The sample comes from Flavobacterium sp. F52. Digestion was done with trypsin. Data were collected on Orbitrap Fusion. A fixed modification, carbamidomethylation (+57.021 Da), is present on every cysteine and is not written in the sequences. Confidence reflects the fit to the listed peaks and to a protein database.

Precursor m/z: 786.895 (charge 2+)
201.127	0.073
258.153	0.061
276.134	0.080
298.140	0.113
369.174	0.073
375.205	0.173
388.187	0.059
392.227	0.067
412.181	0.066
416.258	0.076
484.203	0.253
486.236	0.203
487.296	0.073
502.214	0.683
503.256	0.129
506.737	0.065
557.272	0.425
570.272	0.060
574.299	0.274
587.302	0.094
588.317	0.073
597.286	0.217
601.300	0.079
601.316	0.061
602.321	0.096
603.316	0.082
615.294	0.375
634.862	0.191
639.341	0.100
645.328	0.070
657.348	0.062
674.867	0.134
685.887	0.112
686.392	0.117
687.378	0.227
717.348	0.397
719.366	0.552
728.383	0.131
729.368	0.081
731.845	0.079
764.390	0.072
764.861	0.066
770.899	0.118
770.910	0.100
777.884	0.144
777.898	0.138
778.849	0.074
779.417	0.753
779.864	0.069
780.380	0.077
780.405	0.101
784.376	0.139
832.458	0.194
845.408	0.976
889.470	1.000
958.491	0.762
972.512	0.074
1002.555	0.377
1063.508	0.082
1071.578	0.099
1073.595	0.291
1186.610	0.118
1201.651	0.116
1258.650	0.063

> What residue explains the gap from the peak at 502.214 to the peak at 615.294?
A difference of 113.080 is observed; it matches leucine or isoleucine (L/I), residue mass 113.084.

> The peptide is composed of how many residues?
A total of 14 residues.

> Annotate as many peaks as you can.
416.258 (y3); 487.296 (y4); 602.321 (y5); 717.348 (y6); 845.408 (y7); 958.491 (y8); 1071.578 (y9); 1186.610 (y10); 502.214 (b5); 615.294 (b6); 728.383 (b7); 298.140 (b3-H2O); 369.174 (b4-H2O); 484.203 (b5-H2O); 597.286 (b6-H2O); 201.127 (a2); 587.302 (a6); 777.898 (p-H2O++)

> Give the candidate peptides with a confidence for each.
DLSADIIQDDAIQR
ID confidence: 99%

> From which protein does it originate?
D-isomer specific 2-hydroxyacid dehydrogenase (NU08_1224, A0A444W0Z3, Flavobacterium anhuiense), residues 271 to 284 (not unique: other genes encoding it, 2).